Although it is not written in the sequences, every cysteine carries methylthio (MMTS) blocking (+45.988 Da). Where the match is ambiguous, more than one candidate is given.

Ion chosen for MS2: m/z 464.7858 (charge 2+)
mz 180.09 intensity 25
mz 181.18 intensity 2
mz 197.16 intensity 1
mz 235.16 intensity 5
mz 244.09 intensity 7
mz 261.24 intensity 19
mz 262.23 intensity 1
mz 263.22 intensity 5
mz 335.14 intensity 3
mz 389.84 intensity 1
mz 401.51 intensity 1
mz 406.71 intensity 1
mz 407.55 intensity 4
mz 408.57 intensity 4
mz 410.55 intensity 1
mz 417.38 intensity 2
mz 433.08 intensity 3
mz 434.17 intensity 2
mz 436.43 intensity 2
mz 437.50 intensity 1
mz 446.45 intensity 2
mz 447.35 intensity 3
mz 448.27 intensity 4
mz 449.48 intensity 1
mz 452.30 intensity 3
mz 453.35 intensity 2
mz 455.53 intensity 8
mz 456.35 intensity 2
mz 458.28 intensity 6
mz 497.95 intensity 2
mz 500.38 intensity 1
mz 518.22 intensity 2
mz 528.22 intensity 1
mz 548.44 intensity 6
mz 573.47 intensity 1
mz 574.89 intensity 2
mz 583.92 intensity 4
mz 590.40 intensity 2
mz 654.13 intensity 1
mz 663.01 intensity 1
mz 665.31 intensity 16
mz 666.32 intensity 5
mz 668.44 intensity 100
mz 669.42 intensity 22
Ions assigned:
y6	668.44
b2	261.24
y6+i	669.42
Sequence: IM(+15.99)PAVIIR
Reliability: 0.90
Mods: oxidation on M2
Chemical formula: C42H77N11O10S
Precursor mass error: -0.6 ppm
Intensity explained: 49%
Backbone bonds with an ion: 1 of 7
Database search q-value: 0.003
Species: Bemisia tabaci
Stretches of unproven order: I1-M2, P3-R8

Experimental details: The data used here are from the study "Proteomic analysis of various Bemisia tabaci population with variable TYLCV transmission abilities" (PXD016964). The biological source of the sample is Bemisia tabaci. Cleaved with trypsin. The instrument used was LTQ Orbitrap Velos. MS2 resolution: low (0.5 m/z tolerance).